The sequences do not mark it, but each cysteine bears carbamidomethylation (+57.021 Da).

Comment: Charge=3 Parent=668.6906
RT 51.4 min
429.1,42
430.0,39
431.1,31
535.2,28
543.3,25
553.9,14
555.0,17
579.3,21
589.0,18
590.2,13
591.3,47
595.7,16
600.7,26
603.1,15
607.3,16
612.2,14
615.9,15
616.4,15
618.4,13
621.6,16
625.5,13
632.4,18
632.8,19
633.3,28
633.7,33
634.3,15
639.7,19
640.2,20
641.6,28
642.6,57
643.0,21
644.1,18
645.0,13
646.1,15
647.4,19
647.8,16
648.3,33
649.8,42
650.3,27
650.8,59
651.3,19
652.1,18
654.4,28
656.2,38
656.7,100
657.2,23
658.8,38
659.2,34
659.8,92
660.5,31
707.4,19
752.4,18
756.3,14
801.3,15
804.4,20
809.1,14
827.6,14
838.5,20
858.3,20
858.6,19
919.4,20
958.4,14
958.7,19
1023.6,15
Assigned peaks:
543.3,b10 2+
591.3,b5
600.7,b11 2+
616.4,y6
658.8,y13 2+
707.4,y14 2+
752.4,b14 2+
804.4,y8
838.5,y16 2+
858.6,b8
919.4,y9
Best match: RGDYVPGLKVDGMDALAVK
Confidence in the match: confident
Mods: none; Chemical formula: C88H146N24O27S; Theoretical neutral mass: 2003.0510 Da; Error: -0.5 ppm; Cleavages seen: 8 of 18; Observed mass: 2003.050 Da

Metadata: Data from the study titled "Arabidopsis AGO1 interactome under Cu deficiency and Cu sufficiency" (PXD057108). The sample is from Arabidopsis thaliana. Peptides were produced with trypsin as the protease. Instrument and fragmentation method: Orbitrap Fusion, CID. MS2 resolution: low (0.5 m/z tolerance).